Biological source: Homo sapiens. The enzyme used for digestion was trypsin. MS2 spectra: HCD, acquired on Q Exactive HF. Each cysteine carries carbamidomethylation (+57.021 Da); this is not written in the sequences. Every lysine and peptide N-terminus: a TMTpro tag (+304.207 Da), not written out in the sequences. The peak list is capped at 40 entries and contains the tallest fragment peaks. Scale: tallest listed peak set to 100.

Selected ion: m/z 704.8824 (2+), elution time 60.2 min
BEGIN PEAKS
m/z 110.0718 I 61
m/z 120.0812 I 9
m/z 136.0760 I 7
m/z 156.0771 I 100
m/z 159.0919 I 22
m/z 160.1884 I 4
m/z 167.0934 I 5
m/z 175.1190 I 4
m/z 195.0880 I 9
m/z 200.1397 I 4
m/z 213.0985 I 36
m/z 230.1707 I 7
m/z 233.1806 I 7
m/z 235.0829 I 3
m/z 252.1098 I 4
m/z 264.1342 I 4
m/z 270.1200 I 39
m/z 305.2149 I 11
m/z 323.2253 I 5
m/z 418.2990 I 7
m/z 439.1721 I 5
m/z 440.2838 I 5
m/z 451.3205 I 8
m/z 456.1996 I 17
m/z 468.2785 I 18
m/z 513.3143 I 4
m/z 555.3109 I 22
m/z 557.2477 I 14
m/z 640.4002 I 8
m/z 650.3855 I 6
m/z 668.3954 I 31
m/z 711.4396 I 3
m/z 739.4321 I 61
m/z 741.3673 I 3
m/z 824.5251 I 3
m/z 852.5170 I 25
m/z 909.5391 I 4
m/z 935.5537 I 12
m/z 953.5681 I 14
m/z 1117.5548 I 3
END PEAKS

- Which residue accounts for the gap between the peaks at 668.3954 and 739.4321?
  The interval measures 71.0367 and matches alanine (A), residue mass 71.0371.

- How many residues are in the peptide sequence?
  Residue count: 10.

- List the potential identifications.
  1. YSIAITWGGH (99%)

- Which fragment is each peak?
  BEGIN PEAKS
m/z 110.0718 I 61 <imm(H)>
m/z 120.0812 I 9 <n/a>
m/z 136.0760 I 7 <imm(Y)>
m/z 156.0771 I 100 <y(1)+>
m/z 159.0919 I 22 <imm(W)>
m/z 160.1884 I 4 <n/a>
m/z 167.0934 I 5 <n/a>
m/z 175.1190 I 4 <n/a>
m/z 195.0880 I 9 <y(2)-H2O+>
m/z 200.1397 I 4 <n/a>
m/z 213.0985 I 36 <y(2)+>
m/z 230.1707 I 7 <n/a>
m/z 233.1806 I 7 <n/a>
m/z 235.0829 I 3 <n/a>
m/z 252.1098 I 4 <y(3)-H2O+>
m/z 264.1342 I 4 <n/a>
m/z 270.1200 I 39 <y(3)+>
m/z 305.2149 I 11 <intact tag>
m/z 323.2253 I 5 <n/a>
m/z 418.2990 I 7 <n/a>
m/z 439.1721 I 5 <n/a>
m/z 440.2838 I 5 <a(1)+>
m/z 451.3205 I 8 <n/a>
m/z 456.1996 I 17 <y(4)+>
m/z 468.2785 I 18 <b(1)+>
m/z 513.3143 I 4 <n/a>
m/z 555.3109 I 22 <b(2)+>
m/z 557.2477 I 14 <y(5)+>
m/z 640.4002 I 8 <a(3)+>
m/z 650.3855 I 6 <b(3)-H2O+>
m/z 668.3954 I 31 <b(3)+>
m/z 711.4396 I 3 <a(4)+>
m/z 739.4321 I 61 <b(4)+>
m/z 741.3673 I 3 <y(7)+>
m/z 824.5251 I 3 <a(5)+>
m/z 852.5170 I 25 <b(5)+>
m/z 909.5391 I 4 <n/a>
m/z 935.5537 I 12 <b(6)-H2O+>
m/z 953.5681 I 14 <b(6)+>
m/z 1117.5548 I 3 <n/a>
END PEAKS

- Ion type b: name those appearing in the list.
  b1, b2, b3, b4, b5 and b6.

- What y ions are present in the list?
  y1, y2, y3, y4, y5 and y7.

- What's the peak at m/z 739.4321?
  The peak at m/z 739.4321 is the ion b(4)+, which here means the first 4 residues (YSIA), charge 1+.

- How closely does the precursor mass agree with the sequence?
  Theoretical m/z = 704.8808, thus error = +2.2 ppm.